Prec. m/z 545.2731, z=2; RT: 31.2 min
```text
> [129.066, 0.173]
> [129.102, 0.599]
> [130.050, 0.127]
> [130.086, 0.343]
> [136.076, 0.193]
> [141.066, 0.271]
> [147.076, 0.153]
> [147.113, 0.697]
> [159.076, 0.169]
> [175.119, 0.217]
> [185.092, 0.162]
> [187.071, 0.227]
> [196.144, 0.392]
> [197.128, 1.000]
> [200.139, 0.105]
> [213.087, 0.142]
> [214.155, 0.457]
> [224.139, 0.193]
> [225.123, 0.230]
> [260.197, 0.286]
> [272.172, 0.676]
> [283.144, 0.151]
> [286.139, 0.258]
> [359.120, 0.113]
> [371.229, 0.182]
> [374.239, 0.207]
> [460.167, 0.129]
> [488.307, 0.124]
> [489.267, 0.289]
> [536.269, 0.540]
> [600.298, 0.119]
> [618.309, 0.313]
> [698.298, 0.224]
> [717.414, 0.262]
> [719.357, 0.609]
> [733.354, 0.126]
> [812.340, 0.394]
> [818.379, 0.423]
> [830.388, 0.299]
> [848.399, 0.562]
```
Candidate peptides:
* QLETEDNIK, almost certain
Modifications: none; Molecular formula: C45H76N12O19; Calculated mass: 1088.5350 Da; Precursor mass error: -3.0 ppm; Protein: Retinal-specific phospholipid-transporting ATPase ABCA4 (ABCA4, F1MWM0); Protein positions: 1606-1614; Precursor neutral mass: 1088.532 Da; Residues whose order the peaks leave open: Q1-L2
Fragment ions:
147.113 → y(1)
719.357 → y(6)
129.102 → y(1)-H2O
848.399 → y(7)
536.269 → precursor-H2O 2+
214.155 → a(2)
812.340 → b(7)-H2O
130.086 → y(1)-NH3
618.309 → y(5)
830.388 → y(7)-H2O
489.267 → y(4)
260.197 → y(2)
225.123 → b(2)-NH3
698.298 → b(6)-H2O
374.239 → y(3)
224.139 → b(2)-H2O
460.167 → internal TEDN
600.298 → y(5)-H2O
359.120 → internal EDN

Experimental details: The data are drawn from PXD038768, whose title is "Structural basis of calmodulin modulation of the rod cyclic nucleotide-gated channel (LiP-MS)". organism=Bos taurus. Limited proteolysis coupled to mass spectrometry (LiP-MS) was used to map structural changes in the rod cyclic nucleotide-gated channel when it binds calmodulin, directly in native bovine rod outer segment membranes. Membrane suspensions were incubated with increasing amounts of calmodulin (0-3 ug) and briefly digested with proteinase K (LiP), or mock-treated with water as trypsin-only controls, in quadruplicates. Rod outer segments in LiP buffer, calmodulin titration, 5 min proteinase K or water, boiled, deoxycholate, TCEP/iodoacetamide, trypsin/Lys-C, C18 cleanup; Easy-nLC 1200 C18 120 min gradient, Orbitrap Exploris 480, 41-window DIA; pooled DDA for library. Experimental condition: material: rod outer segment membranes. Enzyme: trypsin. Which instrument and fragmentation? Orbitrap Exploris 480 and HCD.